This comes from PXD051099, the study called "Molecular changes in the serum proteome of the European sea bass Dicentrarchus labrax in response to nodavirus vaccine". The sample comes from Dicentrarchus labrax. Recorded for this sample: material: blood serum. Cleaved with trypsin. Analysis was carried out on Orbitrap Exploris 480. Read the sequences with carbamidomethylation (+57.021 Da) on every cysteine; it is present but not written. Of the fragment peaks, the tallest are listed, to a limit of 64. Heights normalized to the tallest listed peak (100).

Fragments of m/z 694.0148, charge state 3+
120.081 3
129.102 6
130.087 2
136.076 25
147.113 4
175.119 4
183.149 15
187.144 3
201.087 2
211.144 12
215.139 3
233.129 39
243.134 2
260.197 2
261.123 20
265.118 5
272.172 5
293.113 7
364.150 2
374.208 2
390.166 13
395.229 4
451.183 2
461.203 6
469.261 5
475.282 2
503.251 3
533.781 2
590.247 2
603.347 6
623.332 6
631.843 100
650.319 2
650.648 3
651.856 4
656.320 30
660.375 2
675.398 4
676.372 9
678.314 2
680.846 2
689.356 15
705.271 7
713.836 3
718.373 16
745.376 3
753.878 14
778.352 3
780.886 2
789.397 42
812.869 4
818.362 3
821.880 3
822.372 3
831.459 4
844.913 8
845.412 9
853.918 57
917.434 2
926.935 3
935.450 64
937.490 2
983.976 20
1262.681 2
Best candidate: IPYEAEDPVECLHVRPR (0.99)
Modifications: only the fixed ones
Chemical formula: C91H142N26O28S
Calculated monoisotopic mass: 2079.0208 Da
Intensity explained: 84%
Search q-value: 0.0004
Protein's organism: Dicentrarchus labrax
Neutral mass: 2079.023 Da
Order not fixed by the main ion series: P8-V9, C11-R15
Interpreted peaks: 136.076 is immonium Y, 175.119 is y1, 183.149 is a2, 201.087 is int EA, 211.144 is b2, 233.129 is int PY-CO, 261.123 is int PY, 265.118 is int YE-CO, 272.172 is y2, 293.113 is int YE, 364.150 is int YEA, 374.208 is b3, 390.166 is int PYE, 461.203 is int PYEA, 469.261 is y7 2+, 503.251 is b4, 533.781 is y8 2+, 590.247 is int PYEAE, 623.332 is y10-NH3 2+, 631.843 is y10 2+, 656.320 is y16 3+, 680.846 is y11-NH3 2+, 689.356 is y11 2+, 705.271 is int PYEAED, 753.878 is y12 2+, 780.886 is y13-NH3 2+, 789.397 is y13 2+, 818.362 is b7, 844.913 is y14-H2O 2+, 845.412 is y14-NH3 2+, 853.918 is y14 2+, 926.935 is y15-NH3 2+, 935.450 is y15 2+, 983.976 is y16 2+, 1262.681 is y10